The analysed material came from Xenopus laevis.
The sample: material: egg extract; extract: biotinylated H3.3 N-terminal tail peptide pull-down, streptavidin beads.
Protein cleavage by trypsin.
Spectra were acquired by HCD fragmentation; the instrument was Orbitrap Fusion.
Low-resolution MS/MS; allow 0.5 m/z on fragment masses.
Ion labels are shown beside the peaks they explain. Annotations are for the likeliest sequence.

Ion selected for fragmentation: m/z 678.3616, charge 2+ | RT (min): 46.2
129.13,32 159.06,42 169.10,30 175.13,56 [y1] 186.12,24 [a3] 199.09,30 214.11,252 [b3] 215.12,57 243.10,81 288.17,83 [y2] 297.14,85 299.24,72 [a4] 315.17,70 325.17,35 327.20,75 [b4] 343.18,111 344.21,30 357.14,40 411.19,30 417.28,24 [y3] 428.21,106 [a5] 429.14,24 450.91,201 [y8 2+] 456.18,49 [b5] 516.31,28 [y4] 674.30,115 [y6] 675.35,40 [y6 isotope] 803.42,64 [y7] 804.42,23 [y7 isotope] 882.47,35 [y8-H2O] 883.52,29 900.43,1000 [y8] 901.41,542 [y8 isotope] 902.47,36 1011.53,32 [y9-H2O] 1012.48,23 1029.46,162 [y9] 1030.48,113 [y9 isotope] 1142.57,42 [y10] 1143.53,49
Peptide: GGVLEPEGTVEIR
Confidence: secure, 99%
Modifications: none
Elemental formula: C58H98N16O21
Calculated monoisotopic mass: 1354.7092 Da
Precursor error: -0.4 ppm
Matched intensity: 79%
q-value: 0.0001
Taxon: Xenopus laevis
Residues the ladder does not order: G1-V3, G8-T9